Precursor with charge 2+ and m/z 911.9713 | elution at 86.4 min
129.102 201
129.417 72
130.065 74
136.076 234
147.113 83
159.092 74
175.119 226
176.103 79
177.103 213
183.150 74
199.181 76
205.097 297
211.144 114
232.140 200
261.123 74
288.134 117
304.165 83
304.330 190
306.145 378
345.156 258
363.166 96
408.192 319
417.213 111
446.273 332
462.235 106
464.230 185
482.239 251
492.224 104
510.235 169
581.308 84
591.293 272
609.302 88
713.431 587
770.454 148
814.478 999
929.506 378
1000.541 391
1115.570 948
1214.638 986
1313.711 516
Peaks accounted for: 175.12 y1 +R, 232.14 y2 +G, 446.27 y4 +TL, 713.43 y7 +PGI, 814.48 y8 +T, 929.51 y9 +N[Deamidated], 1000.54 y10 +A, 1115.57 y11 +D, 1214.64 y12 +V, 1313.71 y13 +V, 205.10 b2 +GF, 306.15 b3 +T, 363.17 b4 +G, 510.24 b5 +F, 609.30 b6 +V, 288.13 b3-H2O, 345.16 b4-H2O, 492.22 b5-H2O, 591.29 b6-H2O, 177.10 a2, 482.24 a5, 581.31 a6, 304.17 internal GFV
Assignment: GFTGFVVDAN[Deamidated]TPGITLGR [99%]
Modifications: deamidation on N10
Theoretical neutral mass: 1821.9261 Da
Precursor error: +1.1 ppm
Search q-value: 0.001
Precursor neutral mass: 1821.928 Da
Residues whose order the peaks leave open: G1-F2, P12-I14, T15-L16

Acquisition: Protease: trypsin. Acquisition instrument: Q Exactive.